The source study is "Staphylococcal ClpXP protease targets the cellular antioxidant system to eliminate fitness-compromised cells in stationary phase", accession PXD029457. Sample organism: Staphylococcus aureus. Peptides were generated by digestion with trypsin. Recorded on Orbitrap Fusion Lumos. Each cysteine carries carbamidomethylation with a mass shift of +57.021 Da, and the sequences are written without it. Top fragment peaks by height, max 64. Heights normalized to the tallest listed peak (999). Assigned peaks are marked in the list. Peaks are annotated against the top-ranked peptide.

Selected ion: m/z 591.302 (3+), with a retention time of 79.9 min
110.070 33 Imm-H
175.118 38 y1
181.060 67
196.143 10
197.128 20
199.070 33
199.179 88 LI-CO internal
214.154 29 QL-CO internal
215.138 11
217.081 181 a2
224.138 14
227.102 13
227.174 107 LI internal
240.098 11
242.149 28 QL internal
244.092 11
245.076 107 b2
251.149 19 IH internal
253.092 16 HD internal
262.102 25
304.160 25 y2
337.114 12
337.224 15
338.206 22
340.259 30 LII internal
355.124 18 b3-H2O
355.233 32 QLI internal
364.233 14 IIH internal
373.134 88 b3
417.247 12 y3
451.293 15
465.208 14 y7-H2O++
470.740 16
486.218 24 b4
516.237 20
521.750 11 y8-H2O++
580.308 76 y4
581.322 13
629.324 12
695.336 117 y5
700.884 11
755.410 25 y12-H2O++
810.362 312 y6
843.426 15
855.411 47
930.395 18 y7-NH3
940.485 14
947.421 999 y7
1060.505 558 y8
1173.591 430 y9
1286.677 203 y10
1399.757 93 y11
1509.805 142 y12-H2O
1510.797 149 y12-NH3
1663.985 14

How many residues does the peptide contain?
14 residues in total.

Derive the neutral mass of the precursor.
The expression (m/z − 1.00728) × 3 evaluates to 1770.884 Da.

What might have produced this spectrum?
1) DEQLIIIHDDYLER (99%)

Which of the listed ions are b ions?
b2, b3 and b4.

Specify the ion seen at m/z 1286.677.
Identity of m/z 1286.677: y10 - the last 10 residues (IIIHDDYLER), charge 1+.

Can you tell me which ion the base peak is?
Peak at m/z 947.421, assigned y7: the last 7 residues (HDDYLER), charge 1+.

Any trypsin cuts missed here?
Missed cleavages: none.